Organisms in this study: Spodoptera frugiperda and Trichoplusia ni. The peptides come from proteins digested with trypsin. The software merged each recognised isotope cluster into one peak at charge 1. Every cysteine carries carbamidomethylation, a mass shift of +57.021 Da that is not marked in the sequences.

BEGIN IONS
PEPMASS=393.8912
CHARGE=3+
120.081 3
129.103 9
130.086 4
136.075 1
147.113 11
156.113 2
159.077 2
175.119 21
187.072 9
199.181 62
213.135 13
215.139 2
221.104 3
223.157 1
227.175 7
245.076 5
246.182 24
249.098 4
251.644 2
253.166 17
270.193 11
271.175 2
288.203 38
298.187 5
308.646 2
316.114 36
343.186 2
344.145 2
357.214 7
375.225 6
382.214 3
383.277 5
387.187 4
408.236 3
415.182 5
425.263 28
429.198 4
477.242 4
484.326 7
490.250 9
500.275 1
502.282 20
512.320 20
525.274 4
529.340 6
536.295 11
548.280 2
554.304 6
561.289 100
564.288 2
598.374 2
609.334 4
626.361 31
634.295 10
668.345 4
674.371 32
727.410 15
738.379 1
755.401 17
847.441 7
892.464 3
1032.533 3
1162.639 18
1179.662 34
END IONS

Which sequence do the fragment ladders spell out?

The precursor ion at m/z 393.8912 carries charge 3+, so its neutral mass is 1178.652 Da.

In the y series, reading runs from the C-terminus and begins at water plus a proton (19.018):
y1 175.119: +156.101 = R
y2 288.203: +113.084 = L/I
y3 425.263: +137.060 = H
y4 554.304: +129.041 = E
y5 668.345: +114.041 = N
Last y ion to whole peptide (MH+): 511.31 = residues not identified by this step

b series from the N-terminal end, starting value H+ (1.007):
b2 270.193: +269.186 = a mass that would fit L/I + R
b3 383.277: +113.084 = L/I
b4 512.320: +129.043 = E
b5 626.361: +114.041 = N
b6 755.401: +129.040 = E
b7 892.464: +137.063 = H
The last b ion falls 269.18 short of MH+ minus water, which corresponds to a mass that would fit L/I + R

These singly charged ions give only part of the sequence: [269.186]LENEHLR. L stands for leucine or isoleucine, which have the same mass.

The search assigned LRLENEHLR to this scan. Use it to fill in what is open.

Gap 269.186 -> LR (269.185)
Peptide mass: 1178.652 Da (calculated).

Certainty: 0.99
Peak annotations: 175.119 y1 | 213.135 y3 2+ | 253.166 b2-NH3 | 270.193 b2 | 271.175 y2-NH3 | 288.203 y2 | 383.277 b3 | 408.236 y3-NH3 | 425.263 y3 | 484.326 a4 | 512.320 b4 | 525.274 y8-NH3 2+ | 536.295 y4-H2O | 554.304 y4 | 609.334 b5-NH3 | 626.361 b5 | 668.345 y5 | 727.410 a6 | 738.379 b6-NH3 | 755.401 b6 | 892.464 b7 | 1179.662 precursor